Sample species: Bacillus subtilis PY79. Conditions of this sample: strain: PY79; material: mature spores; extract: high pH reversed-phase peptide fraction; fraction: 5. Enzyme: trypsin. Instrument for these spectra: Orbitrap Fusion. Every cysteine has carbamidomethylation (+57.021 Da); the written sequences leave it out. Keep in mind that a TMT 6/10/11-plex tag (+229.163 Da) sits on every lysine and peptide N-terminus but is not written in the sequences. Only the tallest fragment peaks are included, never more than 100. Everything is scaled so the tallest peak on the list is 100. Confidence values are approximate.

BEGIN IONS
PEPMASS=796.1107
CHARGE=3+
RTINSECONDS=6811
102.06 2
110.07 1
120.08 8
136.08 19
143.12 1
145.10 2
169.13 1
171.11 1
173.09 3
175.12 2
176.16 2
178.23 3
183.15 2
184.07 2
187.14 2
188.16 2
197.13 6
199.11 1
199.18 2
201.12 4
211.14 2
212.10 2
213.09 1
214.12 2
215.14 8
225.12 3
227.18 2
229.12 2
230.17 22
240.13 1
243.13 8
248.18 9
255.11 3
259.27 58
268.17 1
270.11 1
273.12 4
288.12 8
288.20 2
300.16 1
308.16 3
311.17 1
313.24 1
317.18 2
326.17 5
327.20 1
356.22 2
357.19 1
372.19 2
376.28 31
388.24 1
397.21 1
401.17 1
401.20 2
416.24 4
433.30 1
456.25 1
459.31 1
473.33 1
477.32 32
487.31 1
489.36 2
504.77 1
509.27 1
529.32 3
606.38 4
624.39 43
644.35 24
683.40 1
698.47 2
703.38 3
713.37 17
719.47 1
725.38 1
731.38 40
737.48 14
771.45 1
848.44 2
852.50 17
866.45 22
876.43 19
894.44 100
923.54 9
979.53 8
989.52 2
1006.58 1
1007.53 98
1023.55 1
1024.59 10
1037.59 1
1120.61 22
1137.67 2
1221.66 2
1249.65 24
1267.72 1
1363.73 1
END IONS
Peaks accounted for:
  894.44 b6
  1007.53 b7
  624.39 y3
  731.38 b5
  477.32 y2
  376.28 y1
  1249.65 b9
  644.35 b4
  1120.61 b8
  230.17 tag ion
  866.45 a6
  136.08 immonium Y
  876.43 b6-H2O
  852.50 y5
  713.37 b5-H2O
  737.48 y4
  1024.59 y7
  923.54 y6
  243.13 int(EL)
  288.12 int(TAD)
  215.14 int(IT)
  979.53 a7
  120.08 immonium F
  197.13 int(IT-H2O)
  416.24 b2
  606.38 y3-H2O
  201.12 int(LD-CO)
  703.38 a5
  225.12 int(EL-H2O)
  529.32 b3
  173.09 int(TA)
  199.18 int(LI-CO)
  1221.66 a9
  227.18 int(LI)
  356.22 int(LIE)
  102.06 immonium E
  1137.67 y8
  401.20 int(ITAD)
  989.52 b7-H2O
  145.10 int(TA-CO)
  229.12 int(LD)
  187.14 int(IT-CO)
  300.16 int(ADI)
  270.11 int(TAD-H2O)
  1006.58 y7-H2O
  459.31 y2-H2O
  388.24 a2
  719.47 y4-H2O
Ranked matches:
1. GELDSYLIEITADIFTK, 0.99
Modifications: only the fixed ones
Elemental formula: C104[13C]8H178N20[15N]2O34
Monoisotopic mass: 2385.3085 Da
Share of listed intensity explained: 82%
Backbone bonds with an ion: 15 of 16
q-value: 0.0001
Protein: 6-phosphogluconate dehydrogenase, NADP(+)-dependent, decarboxylating (gndA, P80859)
Protein positions: 224-240
Measured neutral mass: 2385.310 Da